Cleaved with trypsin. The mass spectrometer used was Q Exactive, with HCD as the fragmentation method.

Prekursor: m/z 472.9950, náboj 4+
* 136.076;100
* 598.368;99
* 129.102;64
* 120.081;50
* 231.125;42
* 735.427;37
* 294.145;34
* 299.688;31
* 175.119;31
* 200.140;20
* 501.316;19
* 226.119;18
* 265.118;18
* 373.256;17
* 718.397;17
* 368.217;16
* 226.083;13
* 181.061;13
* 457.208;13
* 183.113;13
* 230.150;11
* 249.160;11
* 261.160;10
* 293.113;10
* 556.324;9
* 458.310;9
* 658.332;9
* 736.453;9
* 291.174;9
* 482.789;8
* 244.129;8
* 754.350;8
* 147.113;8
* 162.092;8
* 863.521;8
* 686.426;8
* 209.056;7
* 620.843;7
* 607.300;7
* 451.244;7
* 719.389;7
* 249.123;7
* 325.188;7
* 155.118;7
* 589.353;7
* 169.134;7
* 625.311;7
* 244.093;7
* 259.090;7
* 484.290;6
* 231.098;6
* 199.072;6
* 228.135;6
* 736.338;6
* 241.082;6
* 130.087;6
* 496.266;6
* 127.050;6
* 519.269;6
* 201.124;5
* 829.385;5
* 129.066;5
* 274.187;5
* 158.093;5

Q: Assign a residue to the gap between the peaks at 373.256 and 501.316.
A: Observed 128.060, residue mass 128.059, matched to glutamine (Q).

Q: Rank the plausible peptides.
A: {"ENLYEEFTKHPQVVR": "confident"}

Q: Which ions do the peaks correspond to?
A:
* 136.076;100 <imm(Y)>
* 598.368;99 <y5>
* 129.102;64 <?>
* 120.081;50 <imm(F)>
* 231.125;42 <?>
* 735.427;37 <y6>
* 294.145;34 <?>
* 299.688;31 <y5²⁺>
* 175.119;31 <y1>
* 200.140;20 <int. NL-CO>
* 501.316;19 <y4>
* 226.119;18 <int. PQ>
* 265.118;18 <int. YE-CO>
* 373.256;17 <y3>
* 718.397;17 <y6-NH3>
* 368.217;16 <y6²⁺>
* 226.083;13 <b2-H2O>
* 181.061;13 <?>
* 457.208;13 <?>
* 183.113;13 <?>
* 230.150;11 <int. TK>
* 249.160;11 <?>
* 261.160;10 <?>
* 293.113;10 <int. YE>
* 556.324;9 <y9²⁺>
* 458.310;9 <?>
* 658.332;9 <?>
* 736.453;9 <?>
* 291.174;9 <y5-NH3²⁺>
* 482.789;8 <y8²⁺>
* 244.129;8 <?>
* 754.350;8 <?>
* 147.113;8 <?>
* 162.092;8 <?>
* 863.521;8 <y7>
* 686.426;8 <?>
* 209.056;7 <?>
* 620.843;7 <y10²⁺>
* 607.300;7 <?>
* 451.244;7 <?>
* 719.389;7 <?>
* 249.123;7 <int. FT>
* 325.188;7 <int. PQV>
* 155.118;7 <?>
* 589.353;7 <?>
* 169.134;7 <?>
* 625.311;7 <?>
* 244.093;7 <b2>
* 259.090;7 <?>
* 484.290;6 <y4-NH3>
* 231.098;6 <?>
* 199.072;6 <?>
* 228.135;6 <int. NL>
* 736.338;6 <?>
* 241.082;6 <?>
* 130.087;6 <?>
* 496.266;6 <?>
* 127.050;6 <?>
* 519.269;6 <?>
* 201.124;5 <?>
* 829.385;5 <?>
* 129.066;5 <?>
* 274.187;5 <y2>
* 158.093;5 <y1-NH3>

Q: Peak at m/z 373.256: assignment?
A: m/z: 373.256 | Ion: y3 | Description: the last 3 residues (VVR), charge 1+